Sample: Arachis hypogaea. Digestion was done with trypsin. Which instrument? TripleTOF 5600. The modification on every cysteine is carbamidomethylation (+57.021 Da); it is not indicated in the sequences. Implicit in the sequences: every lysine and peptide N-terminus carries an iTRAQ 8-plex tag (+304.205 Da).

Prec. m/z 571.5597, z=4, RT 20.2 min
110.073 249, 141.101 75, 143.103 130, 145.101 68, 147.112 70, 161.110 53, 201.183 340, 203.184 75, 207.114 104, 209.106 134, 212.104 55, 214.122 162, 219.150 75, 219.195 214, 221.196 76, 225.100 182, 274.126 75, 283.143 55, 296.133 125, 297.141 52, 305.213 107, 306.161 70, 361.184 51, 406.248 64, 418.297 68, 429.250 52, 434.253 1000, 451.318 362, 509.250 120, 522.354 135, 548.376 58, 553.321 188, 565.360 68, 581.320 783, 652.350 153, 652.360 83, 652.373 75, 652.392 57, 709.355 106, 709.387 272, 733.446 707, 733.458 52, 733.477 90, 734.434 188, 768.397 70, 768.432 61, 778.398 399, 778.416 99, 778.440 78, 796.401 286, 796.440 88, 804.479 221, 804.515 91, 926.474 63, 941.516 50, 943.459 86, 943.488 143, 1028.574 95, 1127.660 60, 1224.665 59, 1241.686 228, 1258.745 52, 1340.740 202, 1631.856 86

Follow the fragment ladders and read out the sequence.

A neutral mass of 2282.210 Da follows from the precursor at m/z 571.5597 with charge 4+.

For the y series, read from the C-terminus and start from water plus a proton (19.018):
y1 451.318: +432.300 = K(+304.21)
y2 522.354: +71.036 = A
y4 733.446: +211.092 = a gap that could be N + P
y5 804.479: +71.033 = A
y7 1028.574: +224.095 = a gap that could be H + S
y8 1127.660: +99.086 = V
y9 1241.686: +114.026 = N
y10 1340.740: +99.054 = V
y? 1631.856: +291.116 = a gap that could be Q + Y
Gap between the last y ion and the whole peptide (MH+): 651.36 = an unresolved gap

Take a proton (1.007) as the start and read the b series from the N-terminus:
b1 434.253: +433.246 = E with the terminal +304.21
b2 581.320: +147.067 = F
b3 652.360: +71.040 = A
b4 709.387: +57.027 = G
b5 796.401: +87.014 = S
b6 943.488: +147.087 = F

Reading, N- to C-terminus: EFAGSFVNV(224.095 Da)A(211.092 Da)AK (unresolved stretches are given as masses).

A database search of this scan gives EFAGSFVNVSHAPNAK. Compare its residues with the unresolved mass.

The gap of 224.095 is SH, calculated 224.091.
The gap of 211.092 is PN, calculated 211.096.
Peptide mass: 2282.227 Da (calculated).

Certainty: secure
Fragment annotation: {"110.07": "imm(H)", "212.10": "internal-PN", "225.10": "internal-SH", "296.13": "internal-SHA", "305.21": "cleaved tag", "361.18": "internal-FVN", "434.25": "b1", "451.32": "y1", "522.35": "y2", "553.32": "a2", "581.32": "b2", "652.36": "b3", "709.39": "b4", "733.45": "y4", "778.40": "b5-H2O", "796.40": "b5", "804.48": "y5", "943.49": "b6", "1028.57": "y7", "1127.66": "y8", "1224.67": "y9-NH3", "1241.69": "y9", "1340.74": "y10", "1631.86": "y13"}